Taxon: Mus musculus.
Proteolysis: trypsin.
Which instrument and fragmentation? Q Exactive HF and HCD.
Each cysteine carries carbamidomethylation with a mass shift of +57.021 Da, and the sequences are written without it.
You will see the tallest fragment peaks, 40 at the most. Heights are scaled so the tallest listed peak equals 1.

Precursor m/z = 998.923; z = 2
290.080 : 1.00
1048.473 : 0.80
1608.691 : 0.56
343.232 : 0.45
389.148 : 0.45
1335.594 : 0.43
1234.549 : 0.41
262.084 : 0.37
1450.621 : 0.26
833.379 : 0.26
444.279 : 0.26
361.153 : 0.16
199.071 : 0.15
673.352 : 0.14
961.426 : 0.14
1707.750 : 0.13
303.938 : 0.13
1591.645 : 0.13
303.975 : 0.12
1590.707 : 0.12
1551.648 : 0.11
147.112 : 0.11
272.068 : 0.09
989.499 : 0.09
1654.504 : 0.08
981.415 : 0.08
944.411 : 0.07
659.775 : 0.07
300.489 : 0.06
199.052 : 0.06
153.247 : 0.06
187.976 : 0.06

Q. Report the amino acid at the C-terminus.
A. Lysine (K)

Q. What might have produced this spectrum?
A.
- CEVGTDTWSQCNDTPVK (confidence 99%)

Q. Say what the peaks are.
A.
| m/z | ion |
|---|---|
| 290.080 | b2 |
| 1048.473 | y9 |
| 1608.691 | y14 |
| 343.232 | y3 |
| 389.148 | b3 |
| 1335.594 | y11 |
| 1234.549 | y10 |
| 262.084 | a2 |
| 1450.621 | y12 |
| 833.379 | y7 |
| 444.279 | y4 |
| 361.153 | a3 |
| 673.352 | y6 |
| 1707.750 | y15 |
| 147.112 | y1 |
| 272.068 | b2-H2O |
| 944.411 | y8-NH3 |